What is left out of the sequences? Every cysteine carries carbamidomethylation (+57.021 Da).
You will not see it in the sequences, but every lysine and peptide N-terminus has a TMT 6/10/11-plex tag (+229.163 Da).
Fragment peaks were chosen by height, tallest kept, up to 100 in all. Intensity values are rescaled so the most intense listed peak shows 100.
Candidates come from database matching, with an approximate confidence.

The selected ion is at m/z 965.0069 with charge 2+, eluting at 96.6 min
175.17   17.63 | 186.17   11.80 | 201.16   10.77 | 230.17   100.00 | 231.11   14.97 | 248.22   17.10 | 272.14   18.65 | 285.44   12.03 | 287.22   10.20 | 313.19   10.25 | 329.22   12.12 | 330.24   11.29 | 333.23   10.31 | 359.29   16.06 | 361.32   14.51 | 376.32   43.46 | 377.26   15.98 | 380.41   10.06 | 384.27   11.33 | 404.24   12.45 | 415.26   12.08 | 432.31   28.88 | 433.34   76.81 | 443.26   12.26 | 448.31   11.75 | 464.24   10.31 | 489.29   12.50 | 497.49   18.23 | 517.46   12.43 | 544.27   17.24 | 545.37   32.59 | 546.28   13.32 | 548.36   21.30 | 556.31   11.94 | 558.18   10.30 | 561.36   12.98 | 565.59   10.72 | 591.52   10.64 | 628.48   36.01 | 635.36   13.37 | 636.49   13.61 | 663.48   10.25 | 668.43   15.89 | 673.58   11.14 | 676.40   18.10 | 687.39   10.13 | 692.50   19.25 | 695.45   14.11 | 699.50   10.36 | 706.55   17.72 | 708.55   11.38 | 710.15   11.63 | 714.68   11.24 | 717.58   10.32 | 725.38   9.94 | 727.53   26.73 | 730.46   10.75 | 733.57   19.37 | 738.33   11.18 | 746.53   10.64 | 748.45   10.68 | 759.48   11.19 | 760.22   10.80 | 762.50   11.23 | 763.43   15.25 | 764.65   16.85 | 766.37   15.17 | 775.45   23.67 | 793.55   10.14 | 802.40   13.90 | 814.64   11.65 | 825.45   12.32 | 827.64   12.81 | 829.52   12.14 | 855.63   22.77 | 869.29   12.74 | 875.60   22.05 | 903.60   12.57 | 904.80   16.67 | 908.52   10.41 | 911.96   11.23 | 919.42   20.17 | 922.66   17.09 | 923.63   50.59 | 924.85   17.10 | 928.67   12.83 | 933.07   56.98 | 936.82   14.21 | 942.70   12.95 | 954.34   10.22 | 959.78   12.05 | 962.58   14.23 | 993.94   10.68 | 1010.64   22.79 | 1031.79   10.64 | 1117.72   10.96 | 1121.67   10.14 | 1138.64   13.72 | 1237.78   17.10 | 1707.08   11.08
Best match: MAIM(ox)VQSPMFDGK - 55% / M(ox)AIMVQSPMFDGK - 45%
Positional isomers that this scan does not fully resolve.
Protein match: Poly [ADP-ribose] polymerase 1 (PARP1, P09874); Position in protein: 35-47; Protein's organism: Homo sapiens
Interpreted peaks, taking the likeliest candidate: 333.23 a1 | 359.29 y1-NH3 | 361.32 b1 | 376.32 y1 | 377.26 y1 M+1 | 404.24 a2 | 415.26 y2-H2O or b2-NH3 | 432.31 b2 | 433.34 y2 | 517.46 a3 | 545.37 b3 | 546.28 b3 M+1 | 548.36 y3 | 692.50 b4 | 695.45 y4 | 763.43 a5 | 923.63 y6 | 1010.64 y7 | 1138.64 y8 | 1237.78 y9

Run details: The sample derives from Homo sapiens. The proteins were cleaved with trypsin. Instrument: Orbitrap Fusion, HCD. Expect fragment mass errors of up to 0.5 m/z.